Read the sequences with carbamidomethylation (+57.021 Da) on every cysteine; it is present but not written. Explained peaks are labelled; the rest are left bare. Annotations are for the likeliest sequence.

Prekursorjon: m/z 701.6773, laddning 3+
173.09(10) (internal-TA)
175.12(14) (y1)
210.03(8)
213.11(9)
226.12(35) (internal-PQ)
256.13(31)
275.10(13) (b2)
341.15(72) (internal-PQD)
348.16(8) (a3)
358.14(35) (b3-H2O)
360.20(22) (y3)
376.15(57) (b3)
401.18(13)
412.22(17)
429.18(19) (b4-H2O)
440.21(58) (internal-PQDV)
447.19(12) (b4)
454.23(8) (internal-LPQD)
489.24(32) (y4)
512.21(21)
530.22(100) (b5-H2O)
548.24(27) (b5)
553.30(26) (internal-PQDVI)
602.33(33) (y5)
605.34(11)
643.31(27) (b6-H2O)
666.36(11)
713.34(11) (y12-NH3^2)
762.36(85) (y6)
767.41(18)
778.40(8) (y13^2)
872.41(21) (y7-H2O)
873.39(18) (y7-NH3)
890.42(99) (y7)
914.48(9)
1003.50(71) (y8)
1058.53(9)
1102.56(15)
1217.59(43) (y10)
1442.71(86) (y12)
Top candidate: (pyro)-QYTATLPQDVIQCLENAR
Match probability: 0.99
Elemental formula: C90H143N25O31S; Theoretical neutral mass: 2102.0103 Da; Error: -0.1 ppm; Share of listed intensity explained: 86%; Bonds covered: 13 of 17; Species: Verticillium dahliae; Precursor neutral mass: 2102.010 Da

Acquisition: Species of origin: Verticillium dahliae JR2. Conditions of this sample: strain: JR2; material: mycelium; medium: simulated xylem medium; time: 2 days; extract: GFP pull-down eluate. Proteins were cut into peptides with trypsin. Instrument of acquisition: Q Exactive HF. Processing: isotope clusters collapsed and converted to charge 1; other peaks left as measured.